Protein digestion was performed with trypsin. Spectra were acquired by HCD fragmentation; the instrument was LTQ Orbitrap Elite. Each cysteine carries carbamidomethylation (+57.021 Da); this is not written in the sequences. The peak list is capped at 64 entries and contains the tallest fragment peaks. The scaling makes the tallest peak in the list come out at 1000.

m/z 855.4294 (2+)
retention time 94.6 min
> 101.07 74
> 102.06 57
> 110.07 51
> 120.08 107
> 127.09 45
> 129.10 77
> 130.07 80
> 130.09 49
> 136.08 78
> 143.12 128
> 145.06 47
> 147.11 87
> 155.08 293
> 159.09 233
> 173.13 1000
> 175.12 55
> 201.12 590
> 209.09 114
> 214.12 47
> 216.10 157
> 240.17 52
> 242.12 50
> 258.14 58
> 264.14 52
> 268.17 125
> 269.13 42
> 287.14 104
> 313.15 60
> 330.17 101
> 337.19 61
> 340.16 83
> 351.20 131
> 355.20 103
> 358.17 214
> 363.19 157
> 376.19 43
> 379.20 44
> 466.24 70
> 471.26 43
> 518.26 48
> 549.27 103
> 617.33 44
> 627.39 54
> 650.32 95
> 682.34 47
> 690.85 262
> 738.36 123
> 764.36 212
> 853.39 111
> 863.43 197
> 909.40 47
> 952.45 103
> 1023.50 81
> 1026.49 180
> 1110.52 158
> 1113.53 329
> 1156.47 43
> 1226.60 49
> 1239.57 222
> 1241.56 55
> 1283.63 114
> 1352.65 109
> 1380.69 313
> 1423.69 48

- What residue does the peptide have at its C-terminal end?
  Lysine (K)

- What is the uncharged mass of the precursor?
  Result 1708.844 Da; calc: (m/z − 1.00728) × 2.

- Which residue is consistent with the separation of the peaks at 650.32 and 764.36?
  Here the gap is 114.04, a match for asparagine (N) with its residue mass of 114.04.

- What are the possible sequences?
  TVEPGLSYVNTWSEK
Estimated probability: 0.99
Could also be: n/a

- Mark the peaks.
  173.13 [a2], 201.12 [b2], 1113.53 [y9], 1380.69 [y12], 155.08 [internal-PG], 690.85 [y12++], 159.09 [immonium W], 764.36 [y6], 863.43 [y7], 1026.49 [y8], 363.19 [y3], 216.10 [internal-NT], 268.17 [internal-PGL], 1283.63 [y11], 549.27 [y4], 355.20 [internal-PGLS], 650.32 [y5], 147.11 [y1], 136.08 [immonium Y], 129.10 [y1-H2O], 466.24 [b5-H2O], 258.14 [y2-H2O], 102.06 [immonium E], 1226.60 [y10], 130.09 [y1-NH3], 518.26 [internal-PGLSY], 214.12 [internal-VN], 682.34 [y12-NH3++], 127.09 [internal-PG-CO], 617.33 [internal-PGLSYV]